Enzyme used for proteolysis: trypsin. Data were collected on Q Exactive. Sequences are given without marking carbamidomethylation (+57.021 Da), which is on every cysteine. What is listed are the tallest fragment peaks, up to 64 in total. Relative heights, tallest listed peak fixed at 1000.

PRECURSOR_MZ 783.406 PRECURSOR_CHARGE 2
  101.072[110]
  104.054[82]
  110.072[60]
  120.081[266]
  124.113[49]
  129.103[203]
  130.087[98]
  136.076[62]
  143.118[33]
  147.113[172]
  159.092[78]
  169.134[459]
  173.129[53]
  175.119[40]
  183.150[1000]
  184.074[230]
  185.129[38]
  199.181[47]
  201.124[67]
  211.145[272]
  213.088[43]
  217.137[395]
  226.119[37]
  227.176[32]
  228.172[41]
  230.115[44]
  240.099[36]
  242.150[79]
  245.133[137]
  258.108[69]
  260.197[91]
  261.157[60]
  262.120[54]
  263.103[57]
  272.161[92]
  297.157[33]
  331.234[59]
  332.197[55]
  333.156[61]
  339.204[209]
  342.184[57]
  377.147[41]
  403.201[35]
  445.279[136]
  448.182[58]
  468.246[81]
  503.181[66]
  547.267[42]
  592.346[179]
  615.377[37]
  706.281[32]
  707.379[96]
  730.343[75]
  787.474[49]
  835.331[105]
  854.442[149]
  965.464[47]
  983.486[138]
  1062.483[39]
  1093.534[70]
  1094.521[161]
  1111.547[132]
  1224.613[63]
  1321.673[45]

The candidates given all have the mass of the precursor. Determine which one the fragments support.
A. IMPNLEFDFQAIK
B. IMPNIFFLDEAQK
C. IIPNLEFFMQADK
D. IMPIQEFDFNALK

Option D: IMPIQEFDFNALK.

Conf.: firm, 99%
Assigned peaks: 101.072: imm Q | 104.054: imm M | 120.081: imm F | 129.103: y1-H2O | 130.087: y1-NH3 | 147.113: y1 | 217.137: a2 | 245.133: b2 | 260.197: y2 | 331.234: y3 | 333.156: internal-FNA | 339.204: internal-PIQ | 342.184: b3 | 377.147: internal-DFN | 445.279: y4 | 448.182: internal-DFNA | 468.246: internal-PIQE | 547.267: y9-H2O 2+ | 592.346: y5 | 707.379: y6 | 730.343: internal-PIQEFD | 854.442: y7 | 965.464: y8-H2O | 983.486: y8 | 1093.534: y9-H2O | 1094.521: y9-NH3 | 1111.547: y9 | 1224.613: y10 | 1321.673: y11